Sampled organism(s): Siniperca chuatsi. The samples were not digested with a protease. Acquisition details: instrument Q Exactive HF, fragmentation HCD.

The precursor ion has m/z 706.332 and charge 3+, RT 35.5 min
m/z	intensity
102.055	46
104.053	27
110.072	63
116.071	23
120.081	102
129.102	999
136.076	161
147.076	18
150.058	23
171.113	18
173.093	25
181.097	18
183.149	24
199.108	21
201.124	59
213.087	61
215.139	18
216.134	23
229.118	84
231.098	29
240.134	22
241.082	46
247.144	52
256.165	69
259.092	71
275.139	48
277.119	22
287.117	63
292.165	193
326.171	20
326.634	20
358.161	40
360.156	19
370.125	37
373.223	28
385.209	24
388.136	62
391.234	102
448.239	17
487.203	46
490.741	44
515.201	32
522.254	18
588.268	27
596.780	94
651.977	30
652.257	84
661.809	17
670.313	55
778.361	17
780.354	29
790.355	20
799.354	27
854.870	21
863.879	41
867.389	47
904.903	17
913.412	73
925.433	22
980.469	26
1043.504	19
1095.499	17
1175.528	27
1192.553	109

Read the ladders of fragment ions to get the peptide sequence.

Precursor m/z 706.332 at 3+ works out to 2115.974 Da neutral mass.

y series, C-terminal residue first, counted from water plus a proton (19.018):
y1 150.058: +131.040 = M
y2 287.117: +137.059 = H
y4 515.201: +228.084 = possibly M + P, or N + N (order not shown)
y5 652.257: +137.056 = H
y6 780.354: +128.097 = K
y7 867.389: +87.035 = S
y8 980.469: +113.080 = L/I
y9 1095.499: +115.030 = D
y10 1192.553: +97.054 = P
Subtract the last y ion from the whole peptide (MH+): 924.43 = residues not identified by this step

With a proton (1.007) as the starting point, the b ladder from the N-terminus reads:
b2 292.165: +291.158 = possibly K + Y (order not shown)
b3 391.234: +99.069 = V
b ion 778.361: +387.127 = residues not identified by this step
b ion 925.433: +147.072 = F

Combined: [gap 291.158]V[gap 387.127]FPDLSKH[gap 228.084]HM. These steps give only the mass of each gap. Each L may be isoleucine.

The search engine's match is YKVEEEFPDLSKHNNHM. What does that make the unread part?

YK weighs 291.158, for the gap of 291.158.
EEE weighs 387.128, for the gap of 387.127.
NN weighs 228.086, for the gap of 228.084.
Its calculated mass is 2115.968 Da, and the precursor gives 2115.974.

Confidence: 0.99
Annotation: immonium E 102.055; immonium M 104.053; immonium H 110.072; immonium F 120.081; immonium Y 136.076; y1 150.058; internal LS 201.124; internal PD 213.087; internal SK 216.134; internal VE 229.118; internal EE-28 231.098; internal EE-18 241.082; internal EE 259.092; b2-17 275.139; internal EF 277.119; y2 287.117; b2 292.165; internal PDL 326.171; y5(2+) 326.634; internal VEE 358.161; internal FPD 360.156; internal EEE-18 370.125; b3-18 373.223; internal EEE 388.136; b3 391.234; internal VEEE 487.203; y8(2+) 490.741; y4 515.201; y10-17(2+) 588.268; y10(2+) 596.780; y16(3+) 651.977; y5 652.257; y11(2+) 670.313; b6 778.361; y6 780.354; y13-18(2+) 790.355; y13(2+) 799.354; y14-18(2+) 854.870; y14(2+) 863.879; y7 867.389; y15-17(2+) 904.903; y15(2+) 913.412; b7 925.433; y8 980.469; y9 1095.499; y10-17 1175.528; y10 1192.553